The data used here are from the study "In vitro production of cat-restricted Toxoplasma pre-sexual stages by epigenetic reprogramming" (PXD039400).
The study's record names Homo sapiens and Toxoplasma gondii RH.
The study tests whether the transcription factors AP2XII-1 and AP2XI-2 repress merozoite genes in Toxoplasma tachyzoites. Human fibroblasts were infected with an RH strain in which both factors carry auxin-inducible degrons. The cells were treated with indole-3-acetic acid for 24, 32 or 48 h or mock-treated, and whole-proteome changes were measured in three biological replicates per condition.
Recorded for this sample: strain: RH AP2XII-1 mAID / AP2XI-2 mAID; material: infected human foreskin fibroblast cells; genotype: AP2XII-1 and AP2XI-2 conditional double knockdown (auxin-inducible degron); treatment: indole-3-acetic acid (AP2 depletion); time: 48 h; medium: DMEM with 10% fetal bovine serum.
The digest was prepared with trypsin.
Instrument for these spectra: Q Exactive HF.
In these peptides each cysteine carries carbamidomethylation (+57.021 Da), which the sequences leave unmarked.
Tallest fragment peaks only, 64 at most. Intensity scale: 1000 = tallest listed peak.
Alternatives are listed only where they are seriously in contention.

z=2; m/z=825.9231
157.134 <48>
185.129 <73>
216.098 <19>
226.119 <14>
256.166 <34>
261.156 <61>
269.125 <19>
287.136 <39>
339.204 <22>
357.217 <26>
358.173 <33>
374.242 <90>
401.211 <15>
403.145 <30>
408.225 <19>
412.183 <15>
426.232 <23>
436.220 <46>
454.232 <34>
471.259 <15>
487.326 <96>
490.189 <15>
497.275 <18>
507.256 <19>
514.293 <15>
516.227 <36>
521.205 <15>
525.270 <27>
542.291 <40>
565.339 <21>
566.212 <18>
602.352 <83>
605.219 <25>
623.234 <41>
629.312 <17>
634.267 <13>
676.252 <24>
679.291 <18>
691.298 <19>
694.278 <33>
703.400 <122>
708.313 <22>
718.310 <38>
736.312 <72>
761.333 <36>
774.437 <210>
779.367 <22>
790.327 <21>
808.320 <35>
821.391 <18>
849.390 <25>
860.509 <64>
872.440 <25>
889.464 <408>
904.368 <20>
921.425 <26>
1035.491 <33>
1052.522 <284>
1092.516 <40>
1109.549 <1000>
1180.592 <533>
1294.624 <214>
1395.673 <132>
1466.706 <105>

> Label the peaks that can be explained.
a2: 157.134
b2: 185.129
int. TN: 216.098
b3: 256.166
y2: 261.156
int. ATN-H2O: 269.125
int. ATN: 287.136
b4-H2O: 339.204
b4: 357.217
int. ATNA: 358.173
y3: 374.242
int. DATD: 403.145
b5-NH3: 454.232
b5: 471.259
y4: 487.326
b6-NH3: 525.270
b6: 542.291
y5: 602.352
y6: 703.400
y7: 774.437
y8-NH3: 872.440
y8: 889.464
y9-NH3: 1035.491
y9: 1052.522
y10-NH3: 1092.516
y10: 1109.549
y11: 1180.592
y12: 1294.624
y13: 1395.673
y14: 1466.706

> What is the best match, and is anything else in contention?
ALATNAGYDATDILNK
Assignment confidence: near certain, 99%

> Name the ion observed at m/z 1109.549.
m/z 1109.549 is y10: the last 10 residues (GYDATDILNK), charge 1+.